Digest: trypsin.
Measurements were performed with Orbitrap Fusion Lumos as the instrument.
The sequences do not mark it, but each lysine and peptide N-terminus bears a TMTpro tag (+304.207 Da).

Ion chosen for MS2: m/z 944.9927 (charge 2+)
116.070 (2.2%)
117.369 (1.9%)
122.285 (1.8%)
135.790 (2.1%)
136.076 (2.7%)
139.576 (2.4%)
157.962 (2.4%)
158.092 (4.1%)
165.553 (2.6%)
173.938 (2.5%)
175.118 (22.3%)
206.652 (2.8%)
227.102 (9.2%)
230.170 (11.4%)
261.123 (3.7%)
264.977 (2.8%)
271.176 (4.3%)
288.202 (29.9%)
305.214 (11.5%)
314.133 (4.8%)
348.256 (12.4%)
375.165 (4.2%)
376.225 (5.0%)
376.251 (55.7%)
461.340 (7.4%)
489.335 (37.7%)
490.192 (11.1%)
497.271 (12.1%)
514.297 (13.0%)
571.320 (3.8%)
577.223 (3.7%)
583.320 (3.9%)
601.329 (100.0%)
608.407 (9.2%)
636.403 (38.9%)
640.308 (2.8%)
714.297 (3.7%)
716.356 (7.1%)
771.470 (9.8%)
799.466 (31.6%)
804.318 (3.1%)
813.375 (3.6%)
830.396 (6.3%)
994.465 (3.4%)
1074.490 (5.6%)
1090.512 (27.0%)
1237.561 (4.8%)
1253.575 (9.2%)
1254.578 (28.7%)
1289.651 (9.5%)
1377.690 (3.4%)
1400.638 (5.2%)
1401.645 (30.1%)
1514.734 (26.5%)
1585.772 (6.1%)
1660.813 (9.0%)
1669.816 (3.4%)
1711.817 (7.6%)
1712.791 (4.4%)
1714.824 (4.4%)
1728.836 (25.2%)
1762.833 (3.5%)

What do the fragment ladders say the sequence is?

The precursor appears at m/z 944.9927 with charge 2+; its neutral mass is 1887.971 Da.

y series, read from the C-terminus, beginning at water plus a proton (19.018):
y1 175.118: +156.100 = R
y2 288.202: +113.084 = L/I
y4 514.297: +226.095 = possibly E + P
y5 601.329: +87.032 = S
y6 716.356: +115.027 = D
y7 830.396: +114.040 = N
y9 1090.512: +260.116 = possibly L/I + M(+15.99), or P + Y
y10 1253.575: +163.063 = Y
y11 1400.638: +147.063 = F
The last y ion falls 488.34 short of MH+, which corresponds to possibly A + L/I, after taking off the terminal +304.21

Series: b; read from: N-terminus; start: a proton (1.007):
b1 376.251: +375.244 = A with the terminal +304.21
b2 489.335: +113.084 = L/I
b3 636.403: +147.068 = F
b4 799.466: +163.063 = Y

Sequence with mass gaps: ALFY{260.116}NDS{226.095}LR. L = Leu or Ile.

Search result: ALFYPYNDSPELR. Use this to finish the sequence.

The gap of 260.116 is PY, calculated 260.116.
The gap of 226.095 is PE, calculated 226.095.
The peptide's calculated mass is 1887.969 Da.

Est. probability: 99%
Assigned peaks: 136.076 Y immonium; 158.092 y1-NH3; 175.118 y1; 227.102 internal-PE; 261.123 internal-YP; 271.176 y2-NH3; 288.202 y2; 305.214 cleaved tag; 314.133 internal-SPE; 348.256 a1; 375.165 internal-PYN; 376.251 b1; 461.340 a2; 489.335 b2; 490.192 internal-PYND; 497.271 y4-NH3; 514.297 y4; 577.223 internal-PYNDS; 583.320 y5-H2O; 601.329 y5; 608.407 a3; 636.403 b3; 716.356 y6; 771.470 a4; 799.466 b4; 813.375 y7-NH3; 830.396 y7; 1090.512 y9; 1253.575 y10; 1400.638 y11